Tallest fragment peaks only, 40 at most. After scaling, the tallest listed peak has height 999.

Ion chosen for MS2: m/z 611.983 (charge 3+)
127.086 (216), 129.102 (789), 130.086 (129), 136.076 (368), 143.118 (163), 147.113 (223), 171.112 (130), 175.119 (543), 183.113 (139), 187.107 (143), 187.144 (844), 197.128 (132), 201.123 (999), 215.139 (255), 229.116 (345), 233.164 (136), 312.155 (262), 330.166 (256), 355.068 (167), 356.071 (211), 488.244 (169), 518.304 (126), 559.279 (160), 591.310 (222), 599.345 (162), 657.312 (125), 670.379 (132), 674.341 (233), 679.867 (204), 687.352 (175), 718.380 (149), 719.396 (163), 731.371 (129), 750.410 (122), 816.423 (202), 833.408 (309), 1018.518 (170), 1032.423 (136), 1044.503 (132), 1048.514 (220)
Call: no confident match
Precursor neutral mass: 1832.927 Da

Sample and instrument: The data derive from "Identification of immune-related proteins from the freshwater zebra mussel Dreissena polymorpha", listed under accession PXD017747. Taxonomy: Dreissena polymorpha. The digesting enzyme was trypsin. Source instrument: Q Exactive HF.